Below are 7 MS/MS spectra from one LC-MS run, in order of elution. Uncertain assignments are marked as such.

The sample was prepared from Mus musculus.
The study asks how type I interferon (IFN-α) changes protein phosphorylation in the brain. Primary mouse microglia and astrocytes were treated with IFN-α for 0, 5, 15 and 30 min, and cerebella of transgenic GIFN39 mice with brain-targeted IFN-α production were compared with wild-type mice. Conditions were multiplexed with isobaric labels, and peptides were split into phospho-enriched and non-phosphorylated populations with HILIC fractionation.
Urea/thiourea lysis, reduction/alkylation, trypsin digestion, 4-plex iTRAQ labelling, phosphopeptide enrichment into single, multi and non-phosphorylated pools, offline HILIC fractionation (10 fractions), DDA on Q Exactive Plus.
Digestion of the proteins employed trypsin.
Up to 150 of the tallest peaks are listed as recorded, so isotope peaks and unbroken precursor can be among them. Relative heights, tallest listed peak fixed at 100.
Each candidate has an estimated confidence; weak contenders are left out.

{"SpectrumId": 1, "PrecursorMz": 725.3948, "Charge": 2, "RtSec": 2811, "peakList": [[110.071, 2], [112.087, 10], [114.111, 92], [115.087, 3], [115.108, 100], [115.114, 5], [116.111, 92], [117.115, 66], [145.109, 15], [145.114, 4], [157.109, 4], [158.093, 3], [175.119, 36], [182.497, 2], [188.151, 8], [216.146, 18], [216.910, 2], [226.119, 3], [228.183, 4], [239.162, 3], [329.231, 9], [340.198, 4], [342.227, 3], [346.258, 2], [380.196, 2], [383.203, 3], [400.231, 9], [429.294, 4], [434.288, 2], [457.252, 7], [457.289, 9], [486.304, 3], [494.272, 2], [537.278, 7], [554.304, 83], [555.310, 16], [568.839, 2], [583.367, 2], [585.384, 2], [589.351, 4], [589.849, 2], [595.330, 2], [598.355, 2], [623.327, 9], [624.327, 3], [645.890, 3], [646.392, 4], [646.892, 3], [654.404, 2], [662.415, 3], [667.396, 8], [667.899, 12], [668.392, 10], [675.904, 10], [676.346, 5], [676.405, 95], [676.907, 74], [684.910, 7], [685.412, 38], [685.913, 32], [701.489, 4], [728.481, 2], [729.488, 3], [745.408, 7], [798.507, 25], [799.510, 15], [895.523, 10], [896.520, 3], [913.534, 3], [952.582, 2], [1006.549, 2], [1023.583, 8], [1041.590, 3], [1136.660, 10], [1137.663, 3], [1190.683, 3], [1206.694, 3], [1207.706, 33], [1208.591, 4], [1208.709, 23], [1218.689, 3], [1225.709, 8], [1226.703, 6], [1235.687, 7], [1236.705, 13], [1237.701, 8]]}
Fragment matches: 112.09 [R-NH3 immonium], 114.11 [tag reporter], 115.11 [tag reporter], 115.11 [tag reporter], 116.11 [tag reporter], 117.12 [tag reporter], 145.11 [cleaved tag], 157.11 [y1-H2O], 158.09 [y1-NH3], 175.12 [y1], 188.15 [a1], 216.15 [b1], 226.12 [int. PQ], 329.23 [b2], 380.20 [int. PGPQ], 383.20 [y3-NH3], 400.23 [y3], 429.29 [a3], 457.25 [y4], 457.29 [b3], 537.28 [y5-NH3], 554.30 [y5], 555.31 [y5 isotope], 568.84 [y9-H3PO4++], 589.35 [b9-H3PO4++], 589.85 [b9-H3PO4++ isotope], 623.33 [y6-H3PO4], 624.33 [y6-H3PO4 isotope], 676.41 [precursor-H3PO4++], 676.91 [precursor-H3PO4++ isotope], 701.49 [a4], 729.49 [b4], 798.51 [b5-H3PO4], 799.51 [b5-H3PO4 isotope], 895.52 [y7-H3PO4], 896.52 [y7-H3PO4 isotope], 952.58 [b7-H3PO4], 1023.58 [y8-H3PO4], 1136.66 [y9-H3PO4], 1137.66 [y9-H3PO4 isotope]
Assignment: [+144.1021]-ALQK[+144.1021]S[+79.9663]PGPQR (confidence 99%)
Calculated monoisotopic mass: 1448.7744 Da

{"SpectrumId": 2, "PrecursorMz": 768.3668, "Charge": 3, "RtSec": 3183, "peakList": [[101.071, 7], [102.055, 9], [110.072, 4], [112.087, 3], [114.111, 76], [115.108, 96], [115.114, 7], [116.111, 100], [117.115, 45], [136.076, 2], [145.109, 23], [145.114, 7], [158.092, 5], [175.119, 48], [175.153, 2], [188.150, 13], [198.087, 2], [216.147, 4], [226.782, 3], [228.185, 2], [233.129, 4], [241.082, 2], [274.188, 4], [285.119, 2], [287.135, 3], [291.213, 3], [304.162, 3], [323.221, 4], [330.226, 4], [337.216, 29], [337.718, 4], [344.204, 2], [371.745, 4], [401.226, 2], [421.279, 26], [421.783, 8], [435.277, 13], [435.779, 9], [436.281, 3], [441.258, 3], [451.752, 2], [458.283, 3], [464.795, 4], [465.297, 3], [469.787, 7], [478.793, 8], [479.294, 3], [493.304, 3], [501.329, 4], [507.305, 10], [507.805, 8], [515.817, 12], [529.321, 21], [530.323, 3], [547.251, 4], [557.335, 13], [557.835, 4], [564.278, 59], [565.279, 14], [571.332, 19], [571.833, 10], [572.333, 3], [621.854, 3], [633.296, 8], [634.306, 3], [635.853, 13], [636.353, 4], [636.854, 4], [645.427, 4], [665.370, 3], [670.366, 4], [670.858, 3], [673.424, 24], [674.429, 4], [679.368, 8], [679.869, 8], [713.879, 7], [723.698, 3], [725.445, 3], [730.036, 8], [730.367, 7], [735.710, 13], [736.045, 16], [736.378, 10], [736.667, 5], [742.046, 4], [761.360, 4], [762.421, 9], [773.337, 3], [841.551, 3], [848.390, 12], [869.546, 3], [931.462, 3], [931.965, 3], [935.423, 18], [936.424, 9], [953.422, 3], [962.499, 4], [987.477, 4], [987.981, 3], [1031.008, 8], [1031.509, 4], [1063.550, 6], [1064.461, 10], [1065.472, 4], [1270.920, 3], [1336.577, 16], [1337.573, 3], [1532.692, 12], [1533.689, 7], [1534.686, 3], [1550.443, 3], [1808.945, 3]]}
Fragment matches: 101.07 [Q immonium], 102.06 [E immonium], 112.09 [R-NH3 immonium], 114.11 [tag reporter], 115.11 [tag reporter], 115.11 [tag reporter], 116.11 [tag reporter], 117.12 [tag reporter], 136.08 [Y immonium], 145.11 [cleaved tag], 158.09 [y1-NH3], 175.12 [y1], 188.15 [a1], 216.15 [b1], 287.14 [y2-NH3], 304.16 [y2], 330.23 [int. GK[+144.1021]], 337.22 [b4++], 337.72 [b4++ isotope], 344.20 [b2], 401.23 [b3], 435.28 [b6++], 435.78 [b6++ isotope], 436.28 [b6++ 2nd isotope], 458.28 [int. QGK[+144.1021]], 469.79 [b7-H2O++], 478.79 [b7++], 479.29 [b7++ isotope], 507.31 [b8++], 507.81 [b8++ isotope], 547.25 [y4-NH3], 564.28 [y4], 565.28 [y4 isotope], 571.33 [b9++], 571.83 [b9++ isotope], 572.33 [b9++ 2nd isotope], 633.30 [y5-H3PO4], 634.31 [y5-H3PO4 isotope], 635.85 [b10++], 636.35 [b10++ isotope], 636.85 [b10++ 2nd isotope], 645.43 [a4], 670.37 [b11-H2O++], 670.86 [b11-NH3++], 673.42 [b4], 674.43 [b4 isotope], 679.37 [b11++], 679.87 [b11++ isotope], 713.88 [b12-H2O++], 735.71 [precursor-H3PO4+++], 736.05 [precursor-H3PO4+++ isotope], 736.38 [precursor-H3PO4+++ 2nd isotope], 761.36 [y6-H3PO4], 841.55 [a6], 848.39 [y7-H3PO4], 869.55 [b6], 931.46 [y16-H3PO4++], 931.97 [y16-H3PO4++ isotope], 935.42 [y8-H3PO4], 936.42 [y8-H3PO4 isotope], 1064.46 [y9-H3PO4], 1065.47 [y9-H3PO4 isotope], 1336.58 [y12-H3PO4], 1337.57 [y12-H3PO4 isotope], 1532.69 [y14-H3PO4], 1533.69 [y14-H3PO4 isotope], 1534.69 [y14-H3PO4 2nd isotope]
Assignment: [+144.1021]-AQGK[+144.1021]PVSGQESSQS[+79.9663]PYER (confidence 98%)
Calculated monoisotopic mass: 2302.0834 Da

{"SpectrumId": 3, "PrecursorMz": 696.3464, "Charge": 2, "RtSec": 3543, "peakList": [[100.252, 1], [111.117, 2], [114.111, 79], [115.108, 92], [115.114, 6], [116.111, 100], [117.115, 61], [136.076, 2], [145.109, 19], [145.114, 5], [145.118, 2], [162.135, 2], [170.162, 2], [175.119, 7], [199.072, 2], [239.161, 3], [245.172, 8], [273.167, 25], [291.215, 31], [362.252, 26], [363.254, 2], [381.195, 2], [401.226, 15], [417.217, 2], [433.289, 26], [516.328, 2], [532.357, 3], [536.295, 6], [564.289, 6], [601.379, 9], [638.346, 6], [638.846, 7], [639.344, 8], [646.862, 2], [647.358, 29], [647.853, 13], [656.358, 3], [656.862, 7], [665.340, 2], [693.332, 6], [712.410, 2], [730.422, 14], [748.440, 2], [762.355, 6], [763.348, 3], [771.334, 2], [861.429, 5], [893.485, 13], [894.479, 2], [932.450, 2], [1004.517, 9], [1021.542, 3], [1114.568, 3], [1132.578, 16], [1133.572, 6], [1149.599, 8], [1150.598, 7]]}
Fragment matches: 114.11 [tag reporter], 115.11 [tag reporter], 115.11 [tag reporter], 116.11 [tag reporter], 117.12 [tag reporter], 136.08 [Y immonium], 145.11 [cleaved tag], 245.17 [a1], 273.17 [b1], 291.22 [y1], 362.25 [y2], 363.25 [y2 isotope], 401.23 [b2], 433.29 [y3], 532.36 [y4], 536.30 [a3], 564.29 [b3], 601.38 [y5-H3PO4], 647.36 [precursor-H3PO4++], 665.34 [a4], 693.33 [b4], 730.42 [y6-H3PO4], 762.36 [b5-H3PO4], 861.43 [b6-H3PO4], 893.49 [y7-H3PO4], 932.45 [b7-H3PO4], 1021.54 [y8-H3PO4]
Assignment: [+144.1021]-QQYES[+79.9663]VAAK[+144.1021] (confidence 99%)
Calculated monoisotopic mass: 1390.6737 Da

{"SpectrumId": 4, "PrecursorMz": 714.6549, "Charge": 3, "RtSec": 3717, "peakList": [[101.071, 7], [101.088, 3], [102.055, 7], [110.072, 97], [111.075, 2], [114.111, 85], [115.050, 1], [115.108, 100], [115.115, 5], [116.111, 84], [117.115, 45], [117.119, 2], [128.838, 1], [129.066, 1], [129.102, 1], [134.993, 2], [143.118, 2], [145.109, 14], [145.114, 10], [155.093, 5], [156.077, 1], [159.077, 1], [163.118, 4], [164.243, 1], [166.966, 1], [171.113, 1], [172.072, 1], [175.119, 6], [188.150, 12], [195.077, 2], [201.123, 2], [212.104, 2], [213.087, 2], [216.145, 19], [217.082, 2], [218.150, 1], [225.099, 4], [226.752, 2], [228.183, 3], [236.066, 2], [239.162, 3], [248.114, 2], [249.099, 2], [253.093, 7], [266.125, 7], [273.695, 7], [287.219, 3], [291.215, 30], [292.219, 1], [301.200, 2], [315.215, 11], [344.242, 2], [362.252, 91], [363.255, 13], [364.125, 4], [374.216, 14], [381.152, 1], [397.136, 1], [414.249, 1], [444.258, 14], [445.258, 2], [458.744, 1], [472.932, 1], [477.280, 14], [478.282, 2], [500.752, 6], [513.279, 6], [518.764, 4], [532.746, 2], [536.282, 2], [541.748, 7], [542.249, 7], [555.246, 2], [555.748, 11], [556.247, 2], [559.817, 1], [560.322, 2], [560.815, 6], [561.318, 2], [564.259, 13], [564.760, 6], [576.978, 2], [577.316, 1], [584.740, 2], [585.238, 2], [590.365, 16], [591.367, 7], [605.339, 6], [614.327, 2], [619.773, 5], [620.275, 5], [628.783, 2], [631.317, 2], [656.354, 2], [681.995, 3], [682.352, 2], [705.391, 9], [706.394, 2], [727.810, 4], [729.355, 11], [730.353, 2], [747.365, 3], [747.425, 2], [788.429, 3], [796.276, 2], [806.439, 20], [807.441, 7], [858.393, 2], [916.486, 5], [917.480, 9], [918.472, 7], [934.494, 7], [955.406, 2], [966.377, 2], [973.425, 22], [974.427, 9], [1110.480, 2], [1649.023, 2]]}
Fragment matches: 101.07 [Q immonium], 102.06 [E immonium], 110.07 [H immonium], 111.08 [H immonium isotope], 114.11 [tag reporter], 115.11 [tag reporter], 115.12 [tag reporter], 116.11 [tag reporter], 117.12 [tag reporter], 117.12 [tag reporter], 145.11 [cleaved tag], 188.15 [a1], 216.15 [b1], 217.08 [int. TD], 225.10 [int. DH-CO], 253.09 [int. DH], 266.13 [int. HQ], 287.22 [a2], 291.22 [y1], 292.22 [y1 isotope], 315.22 [b2], 344.24 [y2-H2O], 362.25 [y2], 363.26 [y2 isotope], 381.15 [int. DHQ], 444.26 [b3], 445.26 [b3 isotope], 458.74 [y7-H2O++], 477.28 [y3], 478.28 [y3 isotope], 513.28 [b4-H3PO4], 536.28 [y8++], 555.75 [b9-H3PO4++], 556.25 [b9-H3PO4++ isotope], 590.37 [y4], 591.37 [y4 isotope], 614.33 [b5-H3PO4], 619.77 [b10-H3PO4++], 620.28 [b10-H3PO4++ isotope], 682.00 [precursor-H3PO4+++], 705.39 [y5], 706.39 [y5 isotope], 727.81 [b12-H3PO4++], 729.36 [b6-H3PO4], 730.35 [b6-H3PO4 isotope], 788.43 [y6-H2O], 806.44 [y6], 807.44 [y6 isotope], 858.39 [b7-H3PO4], 916.49 [y7-H2O], 934.49 [y7], 973.43 [b8-H3PO4], 974.43 [b8-H3PO4 isotope], 1110.48 [b9-H3PO4]
Assignment: [+144.1021]-AVES[+79.9663]TDEDHQTDLDAK[+144.1021] (confidence 80%) or [+144.1021]-AVEST[+79.9663]DEDHQTDLDAK[+144.1021] (confidence 15%)
Positional isomers that this scan does not fully resolve.

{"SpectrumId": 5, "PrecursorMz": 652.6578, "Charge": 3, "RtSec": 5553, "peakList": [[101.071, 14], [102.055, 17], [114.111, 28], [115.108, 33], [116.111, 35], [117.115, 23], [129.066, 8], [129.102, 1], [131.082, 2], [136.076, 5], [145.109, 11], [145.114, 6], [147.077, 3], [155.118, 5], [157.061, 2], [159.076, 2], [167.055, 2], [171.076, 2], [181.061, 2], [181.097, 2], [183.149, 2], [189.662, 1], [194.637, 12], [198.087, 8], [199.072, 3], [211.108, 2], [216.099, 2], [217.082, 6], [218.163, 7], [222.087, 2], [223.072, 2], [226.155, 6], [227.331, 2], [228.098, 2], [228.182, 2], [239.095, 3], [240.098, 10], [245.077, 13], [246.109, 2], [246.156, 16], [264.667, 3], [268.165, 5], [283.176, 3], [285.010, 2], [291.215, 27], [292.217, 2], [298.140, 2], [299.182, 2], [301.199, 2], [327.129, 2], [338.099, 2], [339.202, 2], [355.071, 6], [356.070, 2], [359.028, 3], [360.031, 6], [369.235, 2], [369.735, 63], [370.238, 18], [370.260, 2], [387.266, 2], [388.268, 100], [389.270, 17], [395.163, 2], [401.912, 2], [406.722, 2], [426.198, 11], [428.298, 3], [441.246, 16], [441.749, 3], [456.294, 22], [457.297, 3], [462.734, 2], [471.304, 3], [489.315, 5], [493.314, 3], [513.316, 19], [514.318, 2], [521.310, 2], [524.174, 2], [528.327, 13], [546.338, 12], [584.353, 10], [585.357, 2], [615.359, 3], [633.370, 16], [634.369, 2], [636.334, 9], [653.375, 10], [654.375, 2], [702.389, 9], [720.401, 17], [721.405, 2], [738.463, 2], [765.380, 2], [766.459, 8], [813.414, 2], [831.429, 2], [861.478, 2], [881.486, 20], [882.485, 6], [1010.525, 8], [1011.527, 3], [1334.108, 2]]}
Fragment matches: 101.07 [Q immonium], 102.06 [E immonium], 114.11 [tag reporter], 115.11 [tag reporter], 116.11 [tag reporter], 117.12 [tag reporter], 129.07 [int. GA], 131.08 [int. GT-CO], 145.11 [cleaved tag], 159.08 [int. GT], 194.64 [y2++], 198.09 [int. QS-H2O], 216.10 [int. QS], 217.08 [int. DE-CO], 218.16 [a1], 228.10 [int. SGT-H2O], 245.08 [int. DE], 246.11 [int. SGT], 246.16 [b1], 264.67 [y4-H2O++], 268.17 [int. PLG], 291.22 [y1], 292.22 [y1 isotope], 339.20 [int. PLGA], 370.26 [y2-H2O], 388.27 [y2], 389.27 [y2 isotope], 428.30 [a3], 456.29 [b3], 457.30 [b3 isotope], 471.30 [y3-H2O], 489.32 [y3], 513.32 [b4], 514.32 [b4 isotope], 528.33 [y4-H2O], 546.34 [y4], 584.35 [b5], 585.36 [b5 isotope], 615.36 [y5-H2O], 633.37 [y5], 634.37 [y5 isotope], 702.39 [y6-H2O], 720.40 [y6], 721.41 [y6 isotope], 766.46 [b7-H3PO4], 831.43 [y7-NH3], 881.49 [b8-H3PO4], 882.49 [b8-H3PO4 isotope], 1010.53 [b9-H3PO4], 1011.53 [b9-H3PO4 isotope]
Assignment: [+144.1021]-TPLGAS[+79.9663]LDEQSSGTPK[+144.1021] (confidence 99%)
Calculated monoisotopic mass: 1954.9492 Da

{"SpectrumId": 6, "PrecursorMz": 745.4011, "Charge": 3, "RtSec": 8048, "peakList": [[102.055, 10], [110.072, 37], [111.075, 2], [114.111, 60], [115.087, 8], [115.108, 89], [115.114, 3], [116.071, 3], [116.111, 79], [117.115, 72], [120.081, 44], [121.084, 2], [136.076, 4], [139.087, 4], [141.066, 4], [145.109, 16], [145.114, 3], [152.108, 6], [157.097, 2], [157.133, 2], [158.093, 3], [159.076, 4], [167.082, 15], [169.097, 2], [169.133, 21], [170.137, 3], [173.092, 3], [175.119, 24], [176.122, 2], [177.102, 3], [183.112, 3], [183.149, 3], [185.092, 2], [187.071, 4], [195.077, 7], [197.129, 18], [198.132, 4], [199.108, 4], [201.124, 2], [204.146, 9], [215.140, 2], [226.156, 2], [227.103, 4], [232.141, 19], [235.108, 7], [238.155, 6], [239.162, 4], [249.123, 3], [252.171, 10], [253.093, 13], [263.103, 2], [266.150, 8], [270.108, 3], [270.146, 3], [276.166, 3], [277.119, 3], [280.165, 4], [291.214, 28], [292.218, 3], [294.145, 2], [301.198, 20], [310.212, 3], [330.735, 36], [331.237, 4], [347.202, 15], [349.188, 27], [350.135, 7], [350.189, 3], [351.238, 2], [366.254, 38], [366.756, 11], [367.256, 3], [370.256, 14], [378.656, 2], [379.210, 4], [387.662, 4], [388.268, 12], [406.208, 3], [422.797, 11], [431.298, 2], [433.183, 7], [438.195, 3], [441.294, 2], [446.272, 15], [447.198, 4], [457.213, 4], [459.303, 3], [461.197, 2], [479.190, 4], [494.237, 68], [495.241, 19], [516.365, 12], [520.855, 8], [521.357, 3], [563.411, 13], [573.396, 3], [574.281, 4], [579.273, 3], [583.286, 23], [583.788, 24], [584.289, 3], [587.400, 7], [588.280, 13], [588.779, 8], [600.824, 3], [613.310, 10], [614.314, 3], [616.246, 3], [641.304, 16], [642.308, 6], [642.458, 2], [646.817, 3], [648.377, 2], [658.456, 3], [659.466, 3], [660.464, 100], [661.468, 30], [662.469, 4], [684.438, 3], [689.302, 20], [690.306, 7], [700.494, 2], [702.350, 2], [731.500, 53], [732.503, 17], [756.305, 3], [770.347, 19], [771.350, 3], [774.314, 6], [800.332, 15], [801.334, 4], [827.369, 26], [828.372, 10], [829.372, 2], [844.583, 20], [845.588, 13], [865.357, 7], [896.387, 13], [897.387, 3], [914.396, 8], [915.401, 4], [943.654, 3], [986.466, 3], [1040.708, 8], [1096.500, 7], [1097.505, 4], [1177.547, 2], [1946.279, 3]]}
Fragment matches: 102.06 [E immonium], 114.11 [tag reporter], 115.11 [tag reporter], 115.11 [tag reporter], 116.11 [tag reporter], 117.12 [tag reporter], 120.08 [F immonium], 121.08 [F immonium isotope], 145.11 [cleaved tag], 159.08 [int. EG-CO], 169.10 [int. AP], 169.13 [int. PV-CO], 170.14 [int. PV-CO isotope], 183.11 [int. SL-H2O], 187.07 [int. EG], 197.13 [int. PV], 198.13 [int. PV isotope], 201.12 [int. SL], 204.15 [a1], 232.14 [b1], 235.11 [int. FD-CO], 249.12 [int. FE-CO], 263.10 [int. FD], 277.12 [int. FE], 291.21 [y1], 292.22 [y1 isotope], 310.21 [int. PVI], 330.74 [y3++], 331.24 [y3++ isotope], 366.25 [y4++], 366.76 [y4++ isotope], 367.26 [y4++ 2nd isotope], 370.26 [int. PK[+144.1021]], 379.21 [b2], 422.80 [y5++], 441.29 [int. APK[+144.1021]], 494.24 [b3], 495.24 [b3 isotope], 520.86 [y7++], 521.36 [y7++ isotope], 563.41 [y2], 613.31 [a4], 614.31 [a4 isotope], 641.30 [b4], 642.31 [b4 isotope], 642.46 [y3-H2O], 660.46 [y3], 661.47 [y3 isotope], 662.47 [y3 2nd isotope], 731.50 [y4], 732.50 [y4 isotope], 770.35 [b5], 771.35 [b5 isotope], 827.37 [b6], 828.37 [b6 isotope], 829.37 [b6 2nd isotope], 844.58 [y5], 845.59 [y5 isotope], 896.39 [b7-H2O], 897.39 [b7-H2O isotope], 914.40 [b7], 915.40 [b7 isotope], 943.65 [y6], 1040.71 [y7], 1096.50 [b9-H3PO4], 1097.51 [b9-H3PO4 isotope]
Assignment: [+144.1021]-SFDFEGSLS[+79.9663]PVIAPK[+144.1021]K[+144.1021] (confidence 95%)
Calculated monoisotopic mass: 2233.1761 Da

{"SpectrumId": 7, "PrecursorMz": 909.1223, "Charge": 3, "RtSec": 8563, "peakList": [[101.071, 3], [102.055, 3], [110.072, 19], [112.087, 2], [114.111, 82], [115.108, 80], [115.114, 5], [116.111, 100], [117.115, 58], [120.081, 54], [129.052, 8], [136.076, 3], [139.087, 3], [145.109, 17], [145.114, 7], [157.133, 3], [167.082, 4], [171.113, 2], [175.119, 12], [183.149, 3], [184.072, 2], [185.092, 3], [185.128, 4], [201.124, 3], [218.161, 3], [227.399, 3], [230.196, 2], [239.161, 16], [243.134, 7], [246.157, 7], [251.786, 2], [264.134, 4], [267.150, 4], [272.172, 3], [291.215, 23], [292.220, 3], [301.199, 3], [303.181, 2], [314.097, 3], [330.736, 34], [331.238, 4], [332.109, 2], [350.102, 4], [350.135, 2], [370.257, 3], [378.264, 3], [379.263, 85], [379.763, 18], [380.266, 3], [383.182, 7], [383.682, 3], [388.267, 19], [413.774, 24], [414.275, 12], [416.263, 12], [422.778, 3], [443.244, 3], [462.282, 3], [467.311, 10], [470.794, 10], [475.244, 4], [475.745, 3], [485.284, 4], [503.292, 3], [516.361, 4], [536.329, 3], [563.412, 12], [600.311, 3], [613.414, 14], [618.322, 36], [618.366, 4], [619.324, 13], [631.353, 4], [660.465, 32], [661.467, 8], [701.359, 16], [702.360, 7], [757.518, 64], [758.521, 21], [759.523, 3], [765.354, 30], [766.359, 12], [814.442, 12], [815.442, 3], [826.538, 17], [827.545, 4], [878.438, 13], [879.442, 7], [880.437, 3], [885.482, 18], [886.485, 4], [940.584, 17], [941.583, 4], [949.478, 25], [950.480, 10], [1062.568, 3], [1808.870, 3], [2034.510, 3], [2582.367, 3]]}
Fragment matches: 102.06 [E immonium], 114.11 [tag reporter], 115.11 [tag reporter], 115.11 [tag reporter], 116.11 [tag reporter], 117.12 [tag reporter], 120.08 [F immonium], 145.11 [cleaved tag], 157.13 [int. LA-CO], 171.11 [int. GL], 185.13 [int. LA], 201.12 [int. LS], 218.16 [a1], 243.13 [int. LE], 246.16 [b1], 291.22 [y1], 292.22 [y1 isotope], 303.18 [b2], 314.10 [int. ESD-H2O], 330.74 [y3++], 331.24 [y3++ isotope], 332.11 [int. ESD], 350.10 [int. SDM[+15.9949]], 350.14 [int. SDF], 370.26 [int. PK[+144.1021]], 379.26 [y4++], 379.76 [y4++ isotope], 380.27 [y4++ 2nd isotope], 388.27 [a3], 413.77 [y5-H3PO4++], 414.28 [y5-H3PO4++ isotope], 416.26 [b3], 467.31 [int. PPK[+144.1021]], 470.79 [y6-H3PO4++], 485.28 [b4-H2O], 503.29 [b4], 563.41 [y2], 600.31 [b5-H2O], 618.32 [b5], 619.32 [b5 isotope], 660.47 [y3], 661.47 [y3 isotope], 701.36 [b6-CH4SO], 702.36 [b6-CH4SO isotope], 757.52 [y4], 758.52 [y4 isotope], 759.52 [y4 2nd isotope], 765.35 [b6], 766.36 [b6 isotope], 814.44 [b7-CH4SO], 815.44 [b7-CH4SO isotope], 826.54 [y5-H3PO4], 827.55 [y5-H3PO4 isotope], 878.44 [b7], 879.44 [b7 isotope], 885.48 [b8-CH4SO], 886.49 [b8-CH4SO isotope], 940.58 [y6-H3PO4], 941.58 [y6-H3PO4 isotope], 949.48 [b8], 950.48 [b8 isotope], 1062.57 [b9]
Assignment: [+144.1021]-TGLSDM[+15.9949]LALESDFFNS[+79.9663]PPK[+144.1021]K[+144.1021] (confidence 99%)
Calculated monoisotopic mass: 2724.3447 Da